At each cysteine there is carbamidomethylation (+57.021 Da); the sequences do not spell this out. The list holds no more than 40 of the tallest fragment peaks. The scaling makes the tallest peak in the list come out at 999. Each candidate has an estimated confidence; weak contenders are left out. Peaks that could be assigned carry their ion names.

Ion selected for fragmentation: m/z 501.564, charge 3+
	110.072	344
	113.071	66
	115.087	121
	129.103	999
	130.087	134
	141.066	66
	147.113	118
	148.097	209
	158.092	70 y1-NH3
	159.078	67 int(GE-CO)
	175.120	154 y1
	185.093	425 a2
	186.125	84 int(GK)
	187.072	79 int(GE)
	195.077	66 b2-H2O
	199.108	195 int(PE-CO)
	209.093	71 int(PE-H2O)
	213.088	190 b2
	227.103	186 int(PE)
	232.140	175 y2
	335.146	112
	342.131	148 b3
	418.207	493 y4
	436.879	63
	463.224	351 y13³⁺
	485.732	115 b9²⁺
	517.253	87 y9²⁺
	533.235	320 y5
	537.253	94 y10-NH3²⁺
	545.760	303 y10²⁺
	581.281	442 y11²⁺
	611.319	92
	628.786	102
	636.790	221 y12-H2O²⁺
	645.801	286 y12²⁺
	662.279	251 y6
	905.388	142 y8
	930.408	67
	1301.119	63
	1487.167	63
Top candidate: DPEAGKDKEDGEGR (near certain)
Formula: C59H95N19O27; Calculated monoisotopic mass: 1501.6645 Da; Cleavages seen: 11 of 13; Organism: Gibberella zeae; Neutral mass: 1501.670 Da

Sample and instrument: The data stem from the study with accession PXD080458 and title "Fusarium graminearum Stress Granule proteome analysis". Origin (species): Fusarium graminearum. Experimental condition: extract: stress granule-enriched fraction. Peptides were generated by digestion with trypsin. MS used: Q Exactive.